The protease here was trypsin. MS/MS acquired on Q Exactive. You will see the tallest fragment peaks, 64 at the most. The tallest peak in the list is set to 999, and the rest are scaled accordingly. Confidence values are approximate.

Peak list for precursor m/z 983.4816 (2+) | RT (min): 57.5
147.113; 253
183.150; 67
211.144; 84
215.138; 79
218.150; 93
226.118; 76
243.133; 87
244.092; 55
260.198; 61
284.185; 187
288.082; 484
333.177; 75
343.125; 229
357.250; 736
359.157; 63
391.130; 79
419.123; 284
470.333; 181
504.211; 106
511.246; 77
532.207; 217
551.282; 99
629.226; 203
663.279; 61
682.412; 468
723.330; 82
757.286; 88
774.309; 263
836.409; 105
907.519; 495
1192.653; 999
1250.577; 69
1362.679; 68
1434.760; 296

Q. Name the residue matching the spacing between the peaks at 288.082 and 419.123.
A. Gap 131.041: methionine (M), residue mass 131.040.

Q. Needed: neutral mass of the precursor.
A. 1964.949 Da, calculated as (m/z − 1.00728) × 2.

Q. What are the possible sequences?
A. N[Deamidated]GDMLNQPSTPQPDIPLK
Certainty: fairly confident

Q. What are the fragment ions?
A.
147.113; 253 [y1]
183.150; 67 [internal IP-CO]
211.144; 84 [internal IP]
215.138; 79 [?]
218.150; 93 [?]
226.118; 76 [internal QP]
243.133; 87 [?]
244.092; 55 [?]
260.198; 61 [y2]
284.185; 187 [?]
288.082; 484 [b3]
333.177; 75 [?]
343.125; 229 [?]
357.250; 736 [y3]
359.157; 63 [?]
391.130; 79 [a4]
419.123; 284 [b4]
470.333; 181 [y4]
504.211; 106 [a5]
511.246; 77 [?]
532.207; 217 [b5]
551.282; 99 [internal PQPDI]
629.226; 203 [b6-NH3]
663.279; 61 [?]
682.412; 468 [y6]
723.330; 82 [?]
757.286; 88 [b7-NH3]
774.309; 263 [b7]
836.409; 105 [?]
907.519; 495 [y8]
1192.653; 999 [y11]
1250.577; 69 [?]
1362.679; 68 [?]
1434.760; 296 [y13]